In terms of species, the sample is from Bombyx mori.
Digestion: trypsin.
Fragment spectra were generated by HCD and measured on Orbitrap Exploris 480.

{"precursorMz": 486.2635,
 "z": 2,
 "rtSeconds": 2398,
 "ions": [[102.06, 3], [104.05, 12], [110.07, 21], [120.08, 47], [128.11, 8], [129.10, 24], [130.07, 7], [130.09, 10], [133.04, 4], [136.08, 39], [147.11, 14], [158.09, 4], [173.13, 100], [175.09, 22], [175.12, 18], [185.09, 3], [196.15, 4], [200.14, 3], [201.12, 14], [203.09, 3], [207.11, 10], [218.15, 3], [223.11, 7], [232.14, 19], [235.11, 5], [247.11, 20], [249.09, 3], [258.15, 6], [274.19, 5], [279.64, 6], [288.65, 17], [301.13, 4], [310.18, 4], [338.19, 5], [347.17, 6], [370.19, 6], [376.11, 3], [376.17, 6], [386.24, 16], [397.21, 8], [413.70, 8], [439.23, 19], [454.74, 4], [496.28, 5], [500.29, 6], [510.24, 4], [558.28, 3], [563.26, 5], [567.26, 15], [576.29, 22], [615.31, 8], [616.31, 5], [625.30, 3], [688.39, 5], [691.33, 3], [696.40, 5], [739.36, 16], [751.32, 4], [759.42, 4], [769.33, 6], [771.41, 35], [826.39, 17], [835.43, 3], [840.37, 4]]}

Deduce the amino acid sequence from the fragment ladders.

The precursor's neutral mass is 970.512 Da, given m/z 486.2635 and charge 2+.

Stepping through the y ions from the C-terminus, beginning from water plus a proton (19.018):
y1 147.11: +128.09 = K
y2 218.15: +71.04 = A
y4 386.24: +168.09 = a gap, perhaps A + P
y5 500.29: +114.05 = N
y6 615.31: +115.02 = D
y? 771.41: +156.10 = a gap, perhaps R, or G + V
MH+ exceeds the last y ion by 200.11, corresponding to a gap, perhaps L/I + S, or T + V

b series, read from the N-terminus, starting from a proton (1.007):
b2 201.12: +200.11 = a gap, perhaps L/I + S, or T + V
b3 258.15: +57.03 = G

From b 258.15, y 615.31 and the neutral mass: 99.07 = V

Sequence with mass gaps: [200.11]GVDN[168.09]AK.

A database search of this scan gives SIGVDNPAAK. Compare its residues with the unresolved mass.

200.11 Da is SI, whose residues add up to 200.116.
168.09 Da is PA, whose residues add up to 168.090.
The peptide's calculated mass is 970.508 Da.

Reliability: firm
Marked peaks:
  129.10 y1-H2O
  130.09 y1-NH3
  147.11 y1
  173.13 a2
  200.14 y2-H2O
  201.12 b2
  218.15 y2
  258.15 b3
  386.24 y4
  500.29 y5
  615.31 y6
  771.41 y8